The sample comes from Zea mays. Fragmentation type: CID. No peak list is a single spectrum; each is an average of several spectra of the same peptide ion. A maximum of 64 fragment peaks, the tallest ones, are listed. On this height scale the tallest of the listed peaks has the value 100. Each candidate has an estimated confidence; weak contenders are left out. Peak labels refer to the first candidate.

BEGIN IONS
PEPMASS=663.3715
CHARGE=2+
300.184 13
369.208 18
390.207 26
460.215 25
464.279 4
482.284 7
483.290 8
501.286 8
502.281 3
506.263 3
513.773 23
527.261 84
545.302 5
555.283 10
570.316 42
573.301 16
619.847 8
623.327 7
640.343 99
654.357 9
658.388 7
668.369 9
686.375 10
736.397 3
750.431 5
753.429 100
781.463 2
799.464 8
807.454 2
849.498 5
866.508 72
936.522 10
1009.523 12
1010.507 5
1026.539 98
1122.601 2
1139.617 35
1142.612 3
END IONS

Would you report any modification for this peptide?
Yes, record carbamidomethylation on C4.

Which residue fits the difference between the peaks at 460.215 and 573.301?
The residue mass of leucine or isoleucine (L/I) is 113.084, which matches the gap of 113.086.

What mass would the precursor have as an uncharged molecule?
1324.728 Da = 2 × (m/z − 1.00728).

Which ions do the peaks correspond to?
- b3+, 300.184
- y3+, 390.207
- b4+, 460.215
- y8++, 513.773
- y4+, 527.261
- a5+, 545.302
- b5-H2O+, 555.283
- y9++, 570.316
- b5+, 573.301
- y10++, 619.847
- y5+, 640.343
- p-H2O++, 654.357
- a6+, 658.388
- b6-H2O+, 668.369
- b6+, 686.375
- y6-NH3+, 736.397
- y6+, 753.429
- b7-H2O+, 781.463
- b7+, 799.464
- y7+, 866.508
- b8+, 936.522
- y8-NH3+, 1009.523
- y8+, 1026.539
- y9-NH3+, 1122.601
- y9+, 1139.617

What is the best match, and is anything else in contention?
- SVIC[Carbamidomethyl]LLLHSQR	0.99

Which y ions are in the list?
y3, y4, y5, y6, y7, y8, y9 and y10.

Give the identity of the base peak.
The annotation at m/z 753.429 is y6+, which stands for the last 6 residues (LLHSQR), charge 1+.